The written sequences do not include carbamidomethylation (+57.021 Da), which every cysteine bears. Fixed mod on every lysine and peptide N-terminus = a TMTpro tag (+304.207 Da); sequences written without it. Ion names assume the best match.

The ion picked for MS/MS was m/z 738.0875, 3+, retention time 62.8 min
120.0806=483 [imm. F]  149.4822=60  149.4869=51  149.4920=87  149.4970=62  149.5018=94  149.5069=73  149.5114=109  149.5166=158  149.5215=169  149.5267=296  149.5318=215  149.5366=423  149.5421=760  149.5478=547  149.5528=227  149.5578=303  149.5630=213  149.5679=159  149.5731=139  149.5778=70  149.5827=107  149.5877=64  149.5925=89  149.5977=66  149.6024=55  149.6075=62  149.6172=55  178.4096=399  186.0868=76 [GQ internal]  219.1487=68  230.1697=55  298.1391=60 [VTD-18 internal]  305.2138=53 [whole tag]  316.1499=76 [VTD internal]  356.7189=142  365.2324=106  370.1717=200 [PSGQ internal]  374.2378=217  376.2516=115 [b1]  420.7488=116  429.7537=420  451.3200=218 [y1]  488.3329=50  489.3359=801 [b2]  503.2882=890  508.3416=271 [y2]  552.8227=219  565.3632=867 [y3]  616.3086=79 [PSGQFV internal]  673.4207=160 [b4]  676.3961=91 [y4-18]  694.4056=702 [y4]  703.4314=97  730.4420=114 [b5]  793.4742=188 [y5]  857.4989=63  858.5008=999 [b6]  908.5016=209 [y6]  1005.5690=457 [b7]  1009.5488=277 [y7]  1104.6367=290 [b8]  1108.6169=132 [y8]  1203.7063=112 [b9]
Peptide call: ALPSGQFVVTDVEGGK, probability 99%
Modified residues: only the fixed ones
Mass error: +0.5 ppm
Matched intensity: 48%
Bond coverage: 14 of 15
Protein: E3 ubiquitin-protein ligase TRIM32 (TRIM32, Q13049)
Location: 477-492
Organism: Homo sapiens
Order not fixed by the main ion series: P3-S4

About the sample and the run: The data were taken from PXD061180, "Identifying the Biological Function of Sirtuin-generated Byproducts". The sample material stems from Homo sapiens. Recorded for this sample: strain: HCT116; material: cell lysate; extract: soluble fraction after 48-58 °C heat gradient; multiplexed treatments: water control, O-acetyl-ADP-ribose, ADP-ribose, nicotinamide, NAD, AMP (1 mM each). The protease used was trypsin. How were the spectra acquired? On Orbitrap Fusion Lumos, using HCD.